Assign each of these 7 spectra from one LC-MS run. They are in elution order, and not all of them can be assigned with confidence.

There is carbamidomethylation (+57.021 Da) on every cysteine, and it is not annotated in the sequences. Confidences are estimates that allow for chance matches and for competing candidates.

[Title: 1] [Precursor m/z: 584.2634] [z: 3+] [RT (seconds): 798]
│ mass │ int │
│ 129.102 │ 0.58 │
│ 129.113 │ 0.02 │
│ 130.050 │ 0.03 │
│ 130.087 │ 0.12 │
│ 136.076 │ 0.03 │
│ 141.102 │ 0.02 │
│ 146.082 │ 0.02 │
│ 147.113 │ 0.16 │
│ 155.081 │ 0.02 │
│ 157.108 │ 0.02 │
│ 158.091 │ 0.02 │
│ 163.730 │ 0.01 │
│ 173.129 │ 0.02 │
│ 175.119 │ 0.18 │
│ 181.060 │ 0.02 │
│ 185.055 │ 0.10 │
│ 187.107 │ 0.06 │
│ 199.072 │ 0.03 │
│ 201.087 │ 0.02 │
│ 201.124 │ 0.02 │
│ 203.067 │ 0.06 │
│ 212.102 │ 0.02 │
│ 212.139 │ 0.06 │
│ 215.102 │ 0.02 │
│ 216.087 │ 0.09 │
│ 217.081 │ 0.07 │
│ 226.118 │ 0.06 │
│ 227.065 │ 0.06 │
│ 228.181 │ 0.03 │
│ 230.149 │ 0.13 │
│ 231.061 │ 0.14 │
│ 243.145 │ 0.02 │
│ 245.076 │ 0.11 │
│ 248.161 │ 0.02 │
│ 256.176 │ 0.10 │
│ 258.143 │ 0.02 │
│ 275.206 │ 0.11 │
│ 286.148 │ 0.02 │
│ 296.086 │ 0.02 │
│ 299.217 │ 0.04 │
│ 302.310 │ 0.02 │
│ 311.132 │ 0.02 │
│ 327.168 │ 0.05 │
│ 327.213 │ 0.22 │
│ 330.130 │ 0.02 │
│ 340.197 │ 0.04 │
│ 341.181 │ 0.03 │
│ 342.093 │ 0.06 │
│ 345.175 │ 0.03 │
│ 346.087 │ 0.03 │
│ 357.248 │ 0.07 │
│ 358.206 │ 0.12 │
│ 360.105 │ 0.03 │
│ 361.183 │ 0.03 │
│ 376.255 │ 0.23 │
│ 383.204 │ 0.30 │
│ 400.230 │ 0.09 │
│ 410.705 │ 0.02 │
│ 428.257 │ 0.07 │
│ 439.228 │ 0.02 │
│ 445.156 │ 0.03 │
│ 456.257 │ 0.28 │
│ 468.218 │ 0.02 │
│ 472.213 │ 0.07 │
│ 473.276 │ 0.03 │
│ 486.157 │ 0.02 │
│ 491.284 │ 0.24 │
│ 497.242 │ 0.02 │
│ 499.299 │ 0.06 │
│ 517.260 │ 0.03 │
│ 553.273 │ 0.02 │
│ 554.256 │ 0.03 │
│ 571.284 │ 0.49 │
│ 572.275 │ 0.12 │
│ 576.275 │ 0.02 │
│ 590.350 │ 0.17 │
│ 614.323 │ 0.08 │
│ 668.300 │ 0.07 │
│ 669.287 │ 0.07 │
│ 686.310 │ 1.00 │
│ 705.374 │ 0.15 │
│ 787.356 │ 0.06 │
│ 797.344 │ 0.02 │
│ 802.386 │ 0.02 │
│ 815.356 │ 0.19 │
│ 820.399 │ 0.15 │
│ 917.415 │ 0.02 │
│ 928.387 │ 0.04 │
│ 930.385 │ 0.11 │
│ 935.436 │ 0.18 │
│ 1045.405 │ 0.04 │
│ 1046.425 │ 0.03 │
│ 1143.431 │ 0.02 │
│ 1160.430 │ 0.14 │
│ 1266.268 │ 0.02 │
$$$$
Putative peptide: unidentified
Observed mass: 1749.768 Da

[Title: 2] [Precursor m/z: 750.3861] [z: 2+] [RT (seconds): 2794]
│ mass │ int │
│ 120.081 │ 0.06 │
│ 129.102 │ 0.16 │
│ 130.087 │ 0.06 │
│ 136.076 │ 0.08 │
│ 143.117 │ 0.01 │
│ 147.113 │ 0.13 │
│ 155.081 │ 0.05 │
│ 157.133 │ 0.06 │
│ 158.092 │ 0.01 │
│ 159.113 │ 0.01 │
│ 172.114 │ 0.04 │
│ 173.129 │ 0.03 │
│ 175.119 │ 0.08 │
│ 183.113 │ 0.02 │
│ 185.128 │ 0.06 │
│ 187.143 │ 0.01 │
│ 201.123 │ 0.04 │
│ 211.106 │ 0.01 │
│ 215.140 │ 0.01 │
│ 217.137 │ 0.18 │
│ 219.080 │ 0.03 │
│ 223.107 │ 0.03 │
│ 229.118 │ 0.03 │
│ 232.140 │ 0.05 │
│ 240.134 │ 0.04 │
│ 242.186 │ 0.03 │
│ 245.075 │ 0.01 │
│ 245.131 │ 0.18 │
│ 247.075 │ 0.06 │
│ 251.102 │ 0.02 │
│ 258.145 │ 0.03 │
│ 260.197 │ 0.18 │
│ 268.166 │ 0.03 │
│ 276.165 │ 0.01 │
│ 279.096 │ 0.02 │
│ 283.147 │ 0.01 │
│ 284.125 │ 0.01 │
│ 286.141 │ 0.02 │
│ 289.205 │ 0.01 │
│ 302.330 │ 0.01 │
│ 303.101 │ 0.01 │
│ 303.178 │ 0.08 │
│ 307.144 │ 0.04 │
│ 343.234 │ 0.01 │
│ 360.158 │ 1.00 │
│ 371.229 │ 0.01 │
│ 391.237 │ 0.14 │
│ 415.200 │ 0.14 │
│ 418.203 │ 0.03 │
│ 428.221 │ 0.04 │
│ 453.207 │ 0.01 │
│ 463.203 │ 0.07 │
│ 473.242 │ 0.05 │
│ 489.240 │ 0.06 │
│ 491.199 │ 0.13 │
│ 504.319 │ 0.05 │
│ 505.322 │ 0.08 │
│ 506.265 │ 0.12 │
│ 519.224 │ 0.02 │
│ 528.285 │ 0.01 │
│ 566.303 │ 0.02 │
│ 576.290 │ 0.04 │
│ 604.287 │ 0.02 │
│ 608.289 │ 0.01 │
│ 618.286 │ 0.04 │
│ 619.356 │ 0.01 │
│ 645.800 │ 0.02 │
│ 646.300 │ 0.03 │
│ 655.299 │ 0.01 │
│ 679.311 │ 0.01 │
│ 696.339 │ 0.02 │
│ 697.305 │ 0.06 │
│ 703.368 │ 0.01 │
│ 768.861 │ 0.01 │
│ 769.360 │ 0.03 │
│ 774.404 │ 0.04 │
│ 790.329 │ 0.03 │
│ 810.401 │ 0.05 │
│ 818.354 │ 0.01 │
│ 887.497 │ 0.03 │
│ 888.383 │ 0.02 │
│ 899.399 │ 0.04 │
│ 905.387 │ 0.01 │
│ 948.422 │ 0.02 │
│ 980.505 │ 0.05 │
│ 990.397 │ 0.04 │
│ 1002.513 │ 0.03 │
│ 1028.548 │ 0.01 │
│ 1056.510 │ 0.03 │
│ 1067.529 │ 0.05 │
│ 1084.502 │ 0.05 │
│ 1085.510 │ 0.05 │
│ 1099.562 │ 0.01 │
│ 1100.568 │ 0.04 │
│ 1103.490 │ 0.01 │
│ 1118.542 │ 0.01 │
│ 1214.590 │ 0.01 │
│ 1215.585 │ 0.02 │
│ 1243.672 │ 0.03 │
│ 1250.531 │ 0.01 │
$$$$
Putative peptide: no peptide assigned
Observed mass: 1498.758 Da

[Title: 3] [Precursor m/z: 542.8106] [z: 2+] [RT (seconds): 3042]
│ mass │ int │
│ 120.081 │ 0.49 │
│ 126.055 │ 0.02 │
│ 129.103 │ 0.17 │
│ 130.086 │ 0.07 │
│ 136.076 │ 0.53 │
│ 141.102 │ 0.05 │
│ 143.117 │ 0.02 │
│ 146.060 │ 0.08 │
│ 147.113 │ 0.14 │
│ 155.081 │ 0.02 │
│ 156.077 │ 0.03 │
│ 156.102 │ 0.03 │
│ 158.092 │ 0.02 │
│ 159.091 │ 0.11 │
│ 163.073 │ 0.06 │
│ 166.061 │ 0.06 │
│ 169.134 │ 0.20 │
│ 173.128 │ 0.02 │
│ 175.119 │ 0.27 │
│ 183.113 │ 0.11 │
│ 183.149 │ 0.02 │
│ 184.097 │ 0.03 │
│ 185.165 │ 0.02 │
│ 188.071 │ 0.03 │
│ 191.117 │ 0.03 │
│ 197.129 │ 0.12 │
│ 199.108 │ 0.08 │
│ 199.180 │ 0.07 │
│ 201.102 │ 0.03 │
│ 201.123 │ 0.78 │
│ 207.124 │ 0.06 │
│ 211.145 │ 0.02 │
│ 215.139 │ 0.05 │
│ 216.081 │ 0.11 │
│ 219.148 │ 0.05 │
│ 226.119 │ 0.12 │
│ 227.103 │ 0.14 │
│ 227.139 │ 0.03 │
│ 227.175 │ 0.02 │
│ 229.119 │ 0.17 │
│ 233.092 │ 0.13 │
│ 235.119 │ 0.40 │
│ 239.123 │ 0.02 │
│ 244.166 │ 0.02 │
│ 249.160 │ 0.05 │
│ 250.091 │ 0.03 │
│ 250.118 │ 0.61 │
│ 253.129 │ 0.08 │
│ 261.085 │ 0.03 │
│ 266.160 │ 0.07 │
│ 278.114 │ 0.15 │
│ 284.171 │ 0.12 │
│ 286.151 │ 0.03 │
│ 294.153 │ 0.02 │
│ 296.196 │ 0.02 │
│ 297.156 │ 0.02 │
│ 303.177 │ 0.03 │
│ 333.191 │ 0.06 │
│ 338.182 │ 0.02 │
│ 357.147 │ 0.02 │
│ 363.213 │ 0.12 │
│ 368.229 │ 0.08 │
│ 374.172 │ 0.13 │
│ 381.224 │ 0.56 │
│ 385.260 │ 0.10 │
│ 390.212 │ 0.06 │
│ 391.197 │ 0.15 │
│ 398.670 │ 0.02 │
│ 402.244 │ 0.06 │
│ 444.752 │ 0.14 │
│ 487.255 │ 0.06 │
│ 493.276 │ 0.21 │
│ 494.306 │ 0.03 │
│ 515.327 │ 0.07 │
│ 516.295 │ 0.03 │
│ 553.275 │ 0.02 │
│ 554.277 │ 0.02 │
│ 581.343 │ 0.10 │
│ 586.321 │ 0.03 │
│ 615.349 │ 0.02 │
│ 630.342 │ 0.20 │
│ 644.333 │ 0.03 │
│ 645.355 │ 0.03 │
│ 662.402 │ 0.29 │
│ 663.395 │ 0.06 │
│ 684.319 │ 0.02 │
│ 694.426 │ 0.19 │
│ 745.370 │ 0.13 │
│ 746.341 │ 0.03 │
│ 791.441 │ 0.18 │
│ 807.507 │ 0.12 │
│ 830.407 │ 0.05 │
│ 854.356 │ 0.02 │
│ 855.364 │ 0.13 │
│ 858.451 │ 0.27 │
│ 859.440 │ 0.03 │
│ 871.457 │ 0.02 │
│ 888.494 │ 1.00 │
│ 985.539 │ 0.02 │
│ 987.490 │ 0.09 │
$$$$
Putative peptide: VPPEFLVQR
ID confidence: almost certain, 99%
Alternative assignments: none
Monoisotopic mass: 1083.6077 Da | Observed mass: 1083.607 Da | Order not fixed by the main ion series: none
Peaks accounted for:
imm F: 120.081
y1-NH3: 158.092
a2: 169.134
y1: 175.119
b2: 197.129
y2-NH3: 286.151
y2: 303.177
internal PEF: 374.172
y3: 402.244
y7 2+: 444.752
internal PEFL: 487.255
y8 2+: 493.276
y4: 515.327
internal PEFLV: 586.321
y5: 662.402
y6: 791.441
y7-NH3: 871.457
y7: 888.494
y8: 985.539
Probable second peptide in the scan: NYLLSLPHK/2 at m/z 542.81, with y1 147.113, b2 278.114, y2 284.171, y3 381.224, b3 391.197, y4 494.306, y5 581.343, y6 694.426, y7 807.507

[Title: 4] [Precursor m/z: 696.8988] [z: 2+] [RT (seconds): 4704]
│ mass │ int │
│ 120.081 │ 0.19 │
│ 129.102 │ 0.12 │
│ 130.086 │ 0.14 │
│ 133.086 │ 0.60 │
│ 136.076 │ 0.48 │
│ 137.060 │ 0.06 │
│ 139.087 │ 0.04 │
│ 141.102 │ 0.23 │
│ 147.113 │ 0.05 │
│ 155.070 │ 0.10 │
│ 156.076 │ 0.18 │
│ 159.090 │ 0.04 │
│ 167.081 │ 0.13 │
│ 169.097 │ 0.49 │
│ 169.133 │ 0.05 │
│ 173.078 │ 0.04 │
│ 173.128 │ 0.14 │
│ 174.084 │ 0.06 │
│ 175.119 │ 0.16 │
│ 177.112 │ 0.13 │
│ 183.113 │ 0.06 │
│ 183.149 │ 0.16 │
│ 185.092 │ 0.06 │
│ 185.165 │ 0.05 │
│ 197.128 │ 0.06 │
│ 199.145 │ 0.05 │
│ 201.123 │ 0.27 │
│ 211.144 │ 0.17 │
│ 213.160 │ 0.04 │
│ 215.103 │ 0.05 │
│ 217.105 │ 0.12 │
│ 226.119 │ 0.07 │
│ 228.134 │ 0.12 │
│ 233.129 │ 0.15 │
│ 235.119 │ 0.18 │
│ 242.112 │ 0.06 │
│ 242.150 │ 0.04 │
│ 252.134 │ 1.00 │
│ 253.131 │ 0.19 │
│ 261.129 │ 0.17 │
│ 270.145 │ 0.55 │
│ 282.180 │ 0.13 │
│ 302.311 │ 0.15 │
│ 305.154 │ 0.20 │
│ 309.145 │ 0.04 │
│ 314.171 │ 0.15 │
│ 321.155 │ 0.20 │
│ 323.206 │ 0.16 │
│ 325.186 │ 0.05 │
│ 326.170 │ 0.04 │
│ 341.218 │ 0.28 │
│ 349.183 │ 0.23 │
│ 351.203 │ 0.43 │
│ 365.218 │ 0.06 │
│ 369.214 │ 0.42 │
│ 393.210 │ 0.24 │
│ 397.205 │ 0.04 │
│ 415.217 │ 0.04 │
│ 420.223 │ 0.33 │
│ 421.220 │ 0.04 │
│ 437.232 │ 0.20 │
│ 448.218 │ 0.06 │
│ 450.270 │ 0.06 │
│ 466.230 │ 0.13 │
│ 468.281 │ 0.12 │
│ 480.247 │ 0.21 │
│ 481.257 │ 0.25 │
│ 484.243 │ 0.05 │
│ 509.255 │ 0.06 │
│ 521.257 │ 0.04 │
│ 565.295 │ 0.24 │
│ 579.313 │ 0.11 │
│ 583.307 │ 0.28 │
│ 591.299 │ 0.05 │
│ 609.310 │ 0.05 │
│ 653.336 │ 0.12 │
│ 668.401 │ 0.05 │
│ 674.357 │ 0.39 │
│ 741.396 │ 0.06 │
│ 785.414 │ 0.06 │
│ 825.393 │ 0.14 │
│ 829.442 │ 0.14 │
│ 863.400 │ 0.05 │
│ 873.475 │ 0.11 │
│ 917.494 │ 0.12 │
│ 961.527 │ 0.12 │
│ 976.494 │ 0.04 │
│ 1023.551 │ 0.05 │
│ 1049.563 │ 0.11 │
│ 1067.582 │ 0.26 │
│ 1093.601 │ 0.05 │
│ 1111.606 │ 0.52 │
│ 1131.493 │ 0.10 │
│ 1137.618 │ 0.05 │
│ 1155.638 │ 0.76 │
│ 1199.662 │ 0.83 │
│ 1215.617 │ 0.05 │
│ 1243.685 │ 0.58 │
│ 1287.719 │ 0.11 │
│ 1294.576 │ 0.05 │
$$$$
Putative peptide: no reliable match
Observed mass: 1391.783 Da

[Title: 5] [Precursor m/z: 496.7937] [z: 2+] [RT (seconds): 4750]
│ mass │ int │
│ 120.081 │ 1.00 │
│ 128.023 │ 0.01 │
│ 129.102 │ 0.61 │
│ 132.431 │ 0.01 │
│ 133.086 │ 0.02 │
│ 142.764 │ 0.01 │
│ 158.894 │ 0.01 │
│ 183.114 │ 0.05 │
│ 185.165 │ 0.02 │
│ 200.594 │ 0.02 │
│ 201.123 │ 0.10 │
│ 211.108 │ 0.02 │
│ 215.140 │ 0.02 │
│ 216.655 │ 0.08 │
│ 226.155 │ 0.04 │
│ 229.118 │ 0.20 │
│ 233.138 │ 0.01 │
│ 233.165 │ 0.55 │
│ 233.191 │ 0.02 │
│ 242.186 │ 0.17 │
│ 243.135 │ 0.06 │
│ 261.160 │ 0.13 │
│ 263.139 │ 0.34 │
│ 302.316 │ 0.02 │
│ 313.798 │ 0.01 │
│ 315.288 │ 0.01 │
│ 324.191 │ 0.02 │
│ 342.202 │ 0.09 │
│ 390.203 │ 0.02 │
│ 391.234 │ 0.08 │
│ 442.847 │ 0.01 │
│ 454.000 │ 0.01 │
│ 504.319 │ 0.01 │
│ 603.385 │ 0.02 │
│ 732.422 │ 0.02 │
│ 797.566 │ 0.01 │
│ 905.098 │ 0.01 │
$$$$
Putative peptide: no confident match
Observed mass: 991.573 Da

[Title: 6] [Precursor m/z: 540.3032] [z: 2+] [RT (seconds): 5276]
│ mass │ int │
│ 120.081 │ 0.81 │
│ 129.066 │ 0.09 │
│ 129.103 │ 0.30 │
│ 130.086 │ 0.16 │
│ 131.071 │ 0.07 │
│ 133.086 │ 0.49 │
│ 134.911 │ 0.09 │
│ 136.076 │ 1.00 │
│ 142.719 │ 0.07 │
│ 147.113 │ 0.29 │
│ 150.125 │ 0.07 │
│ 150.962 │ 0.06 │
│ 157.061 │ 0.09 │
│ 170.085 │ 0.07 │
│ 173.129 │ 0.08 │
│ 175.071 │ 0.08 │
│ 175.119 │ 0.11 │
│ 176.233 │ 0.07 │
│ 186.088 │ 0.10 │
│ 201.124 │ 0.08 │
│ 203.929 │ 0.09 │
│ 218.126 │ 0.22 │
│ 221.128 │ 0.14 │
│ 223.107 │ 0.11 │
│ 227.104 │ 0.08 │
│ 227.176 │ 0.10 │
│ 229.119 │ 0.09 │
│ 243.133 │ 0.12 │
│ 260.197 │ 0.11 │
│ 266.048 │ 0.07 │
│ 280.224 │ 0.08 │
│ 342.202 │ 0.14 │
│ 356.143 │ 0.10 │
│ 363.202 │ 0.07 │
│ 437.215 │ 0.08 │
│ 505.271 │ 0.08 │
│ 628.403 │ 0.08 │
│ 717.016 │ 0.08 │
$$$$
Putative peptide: unidentified
Observed mass: 1078.592 Da

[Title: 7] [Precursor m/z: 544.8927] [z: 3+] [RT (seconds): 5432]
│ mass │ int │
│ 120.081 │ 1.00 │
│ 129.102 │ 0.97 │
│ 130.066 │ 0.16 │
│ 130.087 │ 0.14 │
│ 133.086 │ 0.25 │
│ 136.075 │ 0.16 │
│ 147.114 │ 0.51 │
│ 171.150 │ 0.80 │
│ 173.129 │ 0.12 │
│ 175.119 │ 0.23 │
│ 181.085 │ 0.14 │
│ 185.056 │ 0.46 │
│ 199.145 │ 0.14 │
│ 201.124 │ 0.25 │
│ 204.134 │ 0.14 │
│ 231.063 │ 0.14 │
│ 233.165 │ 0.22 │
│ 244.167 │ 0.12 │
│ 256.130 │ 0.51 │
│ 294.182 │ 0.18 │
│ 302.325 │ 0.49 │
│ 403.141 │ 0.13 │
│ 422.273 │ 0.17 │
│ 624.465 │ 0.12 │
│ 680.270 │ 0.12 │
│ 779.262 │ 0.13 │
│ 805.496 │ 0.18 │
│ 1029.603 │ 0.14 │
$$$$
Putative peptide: unassigned
Observed mass: 1631.656 Da

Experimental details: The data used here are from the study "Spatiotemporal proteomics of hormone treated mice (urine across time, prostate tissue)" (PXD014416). Source species: Mus musculus. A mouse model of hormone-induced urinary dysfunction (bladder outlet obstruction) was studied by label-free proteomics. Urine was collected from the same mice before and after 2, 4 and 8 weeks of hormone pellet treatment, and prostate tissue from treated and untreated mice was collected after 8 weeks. Experimental condition: material: prostate; treatment: untreated; time: 8 weeks. Digestion was done with trypsin. MS/MS on Q Exactive, fragmentation by HCD.